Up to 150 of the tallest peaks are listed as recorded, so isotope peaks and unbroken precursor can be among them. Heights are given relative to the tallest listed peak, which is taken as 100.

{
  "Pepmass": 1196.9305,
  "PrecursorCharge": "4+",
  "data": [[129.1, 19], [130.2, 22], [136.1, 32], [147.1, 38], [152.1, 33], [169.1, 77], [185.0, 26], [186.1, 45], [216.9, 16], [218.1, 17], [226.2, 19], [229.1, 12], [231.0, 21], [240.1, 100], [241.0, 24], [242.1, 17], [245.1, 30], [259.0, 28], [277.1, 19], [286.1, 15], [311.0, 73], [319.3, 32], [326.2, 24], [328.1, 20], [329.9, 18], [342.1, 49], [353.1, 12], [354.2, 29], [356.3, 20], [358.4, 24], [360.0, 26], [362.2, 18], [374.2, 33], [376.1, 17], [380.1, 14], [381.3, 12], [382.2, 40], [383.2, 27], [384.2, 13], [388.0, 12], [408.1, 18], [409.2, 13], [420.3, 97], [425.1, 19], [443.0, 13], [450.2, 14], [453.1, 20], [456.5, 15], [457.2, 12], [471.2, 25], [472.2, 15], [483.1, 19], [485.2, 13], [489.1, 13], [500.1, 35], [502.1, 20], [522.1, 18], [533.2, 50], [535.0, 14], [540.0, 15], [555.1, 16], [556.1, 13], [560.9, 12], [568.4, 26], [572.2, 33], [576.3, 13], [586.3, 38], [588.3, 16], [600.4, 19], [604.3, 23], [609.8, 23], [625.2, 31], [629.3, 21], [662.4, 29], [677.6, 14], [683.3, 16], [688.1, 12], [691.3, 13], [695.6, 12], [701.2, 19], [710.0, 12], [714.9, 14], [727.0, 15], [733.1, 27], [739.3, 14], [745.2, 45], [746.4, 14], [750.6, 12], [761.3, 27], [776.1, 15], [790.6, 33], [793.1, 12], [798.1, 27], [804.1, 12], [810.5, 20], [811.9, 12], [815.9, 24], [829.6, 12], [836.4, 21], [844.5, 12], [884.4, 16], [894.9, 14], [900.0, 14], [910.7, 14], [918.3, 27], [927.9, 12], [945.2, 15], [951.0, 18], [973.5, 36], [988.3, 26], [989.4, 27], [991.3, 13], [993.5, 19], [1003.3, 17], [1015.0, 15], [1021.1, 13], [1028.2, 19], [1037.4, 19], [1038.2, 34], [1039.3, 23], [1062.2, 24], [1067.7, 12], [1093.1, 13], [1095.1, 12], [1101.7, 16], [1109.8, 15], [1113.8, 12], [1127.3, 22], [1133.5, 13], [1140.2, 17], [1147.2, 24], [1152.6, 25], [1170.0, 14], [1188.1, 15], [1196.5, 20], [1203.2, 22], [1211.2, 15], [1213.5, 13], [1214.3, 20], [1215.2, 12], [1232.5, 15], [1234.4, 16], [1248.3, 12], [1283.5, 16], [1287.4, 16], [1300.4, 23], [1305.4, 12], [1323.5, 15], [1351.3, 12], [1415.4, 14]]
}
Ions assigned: none made
Sequence: unidentified

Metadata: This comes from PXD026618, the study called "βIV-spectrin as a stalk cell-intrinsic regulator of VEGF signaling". The sample was taken from Mus musculus. The sample: material: endothelial cells; extract: phosphopeptide enrichment, TiO2. Run on Orbitrap Fusion Lumos. Fragment tolerance: 0.5 m/z.